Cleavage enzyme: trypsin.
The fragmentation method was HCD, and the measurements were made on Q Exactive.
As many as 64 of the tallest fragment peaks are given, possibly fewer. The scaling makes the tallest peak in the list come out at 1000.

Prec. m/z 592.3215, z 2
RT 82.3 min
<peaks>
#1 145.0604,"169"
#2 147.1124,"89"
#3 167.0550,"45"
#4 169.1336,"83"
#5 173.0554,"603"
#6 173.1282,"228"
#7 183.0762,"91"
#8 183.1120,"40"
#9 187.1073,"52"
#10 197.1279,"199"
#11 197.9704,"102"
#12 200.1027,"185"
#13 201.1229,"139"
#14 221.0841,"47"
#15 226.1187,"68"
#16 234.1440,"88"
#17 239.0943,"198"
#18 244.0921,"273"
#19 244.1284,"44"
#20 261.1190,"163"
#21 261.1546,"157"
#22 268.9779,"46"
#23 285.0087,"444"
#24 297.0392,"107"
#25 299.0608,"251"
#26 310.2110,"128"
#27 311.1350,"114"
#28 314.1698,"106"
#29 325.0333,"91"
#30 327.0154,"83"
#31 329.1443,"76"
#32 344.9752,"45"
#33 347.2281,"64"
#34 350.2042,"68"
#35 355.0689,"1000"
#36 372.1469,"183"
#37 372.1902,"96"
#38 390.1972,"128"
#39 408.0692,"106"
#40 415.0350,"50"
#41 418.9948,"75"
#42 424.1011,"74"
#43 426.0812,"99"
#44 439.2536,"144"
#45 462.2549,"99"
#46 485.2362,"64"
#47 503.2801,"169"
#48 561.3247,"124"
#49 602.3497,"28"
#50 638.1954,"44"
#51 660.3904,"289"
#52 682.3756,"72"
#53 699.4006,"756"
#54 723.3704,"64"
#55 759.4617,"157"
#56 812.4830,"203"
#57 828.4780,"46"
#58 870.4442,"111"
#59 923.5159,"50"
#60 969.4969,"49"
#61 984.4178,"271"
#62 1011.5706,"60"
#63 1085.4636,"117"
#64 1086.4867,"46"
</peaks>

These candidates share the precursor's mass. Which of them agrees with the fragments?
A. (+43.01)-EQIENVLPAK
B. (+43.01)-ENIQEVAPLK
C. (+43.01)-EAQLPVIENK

The answer is C. b and y ions with a match: 3 for A, 3 for B and 13 for C.

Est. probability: 0.90
Fragment ions: 147.1124 (y1+), 261.1546 (y2+), 390.1972 (y3+), 503.2801 (y4+), 602.3497 (y5+), 699.4006 (y6+), 350.2042 (y6++), 812.4830 (y7+), 1011.5706 (y9+), 173.0554 (b1+), 244.0921 (b2+), 372.1469 (b3+), 485.2362 (b4+), 244.1284 (y2-NH3+), 372.1902 (y3-H2O+), 682.3756 (y6-NH3+), 923.5159 (y8-NH3+), 145.0604 (a1+), 310.2110 (internal LPV), 439.2536 (internal PVIE)